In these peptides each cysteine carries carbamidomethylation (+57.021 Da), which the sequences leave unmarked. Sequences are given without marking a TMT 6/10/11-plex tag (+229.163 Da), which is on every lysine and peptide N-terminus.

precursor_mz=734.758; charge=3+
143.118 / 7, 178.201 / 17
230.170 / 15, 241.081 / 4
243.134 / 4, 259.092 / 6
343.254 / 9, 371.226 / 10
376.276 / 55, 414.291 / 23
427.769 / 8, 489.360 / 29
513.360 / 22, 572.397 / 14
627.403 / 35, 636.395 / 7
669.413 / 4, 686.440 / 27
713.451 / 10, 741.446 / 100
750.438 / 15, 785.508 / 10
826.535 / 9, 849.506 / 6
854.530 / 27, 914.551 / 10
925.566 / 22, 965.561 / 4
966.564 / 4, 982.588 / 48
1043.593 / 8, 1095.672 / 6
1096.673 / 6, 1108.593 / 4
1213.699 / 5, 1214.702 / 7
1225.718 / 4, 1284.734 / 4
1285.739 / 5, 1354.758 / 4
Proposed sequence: LAVNNIAGIEEVNM[Oxidation]IK
Confidence: 99%
Modifications: oxidation on M14; Molecular formula: C91[13C]8H170N22[15N]2O29S; Share of listed intensity explained: 90%; Bonds covered: 14 of 15; From protein: Transcription factor BTF3 homolog 4 (Btf3l4, Q9CQH7); Organism: Mus musculus; Residues the ladder does not order: none
Fragment ions:
376.276 y1
489.360 y2
636.395 y3
750.438 y4
849.506 y5
343.254 b1
414.291 b2
513.360 b3
627.403 b4
741.446 b5
854.530 b6
925.566 b7
982.588 b8
1095.672 b9
572.397 y3-64
686.440 y4-64
785.508 y5-64
914.551 y6-64
1043.593 y7-64
1213.699 y9-64
1284.734 y10-64
965.561 b8-17
713.451 a5
826.535 a6
241.081 internal-EE-18
243.134 internal-IE
259.092 internal-EE
230.170 tag ion
966.564 b8-17 isotope
1096.673 b9 isotope
1214.702 y9-64 isotope
1285.739 y10-64 isotope

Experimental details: In terms of species, the sample is from Mus musculus. Recorded for this sample: run type: fraction series; material: liver; genotype: Hlcs floxed; time: 24 h fasted; tmt mix: eGFP-injected control and iCre-injected Hlcs liver knockout; fraction: 7. Proteins were subjected to digestion with trypsin. The instrument was Orbitrap Fusion Lumos, and the fragmentation method was HCD.